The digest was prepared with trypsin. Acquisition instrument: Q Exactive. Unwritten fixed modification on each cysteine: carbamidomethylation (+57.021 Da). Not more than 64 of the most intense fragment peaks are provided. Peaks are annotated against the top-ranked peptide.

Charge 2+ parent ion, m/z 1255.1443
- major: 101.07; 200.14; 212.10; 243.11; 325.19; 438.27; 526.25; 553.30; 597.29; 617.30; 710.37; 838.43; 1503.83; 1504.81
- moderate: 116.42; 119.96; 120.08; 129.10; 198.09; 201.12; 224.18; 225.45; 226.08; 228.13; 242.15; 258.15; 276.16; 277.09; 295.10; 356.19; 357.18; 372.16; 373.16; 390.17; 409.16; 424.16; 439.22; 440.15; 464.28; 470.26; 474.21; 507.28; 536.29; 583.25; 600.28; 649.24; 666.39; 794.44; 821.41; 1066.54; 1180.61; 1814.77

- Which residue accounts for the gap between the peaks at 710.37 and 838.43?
  The gap equals 128.06 and corresponds to glutamine (Q), which has a residue mass of 128.06.

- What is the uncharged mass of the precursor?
  Multiplying (m/z − 1.00728) by 2 gives a neutral mass of 2508.274 Da.

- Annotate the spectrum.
  y2 +EK = 276.16, y3 +Y = 439.22, y4 +S = 526.25, y5 +A = 597.29, y6 +L = 710.37, y7 +Q = 838.43, y9 +DI = 1066.54, b2 +NI = 228.13, b3 +Q = 356.19, b5 +NF = 617.30, y1-H2O = 129.10, y2-H2O = 258.15, y7-NH3 = 821.41, b5-NH3 = 600.28, a2 = 200.14, int PN = 212.10, int IQ = 242.15, int QN = 243.11, int M[Oxidation]E = 277.09, int LPN = 325.19, int DIQ = 357.18, int M[Oxidation]EL = 390.17, int NFM[Oxidation] = 409.16, int FM[Oxidation]E = 424.16, int LPNL = 438.27, int IDIQ = 470.26, int PNLID = 553.30, int PNLIDI = 666.39, imm. Q = 101.07, imm. F = 120.08

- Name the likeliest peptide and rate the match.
  #1 NIQNFM[Oxidation]ELPNLIDIQLASYEK | 0.99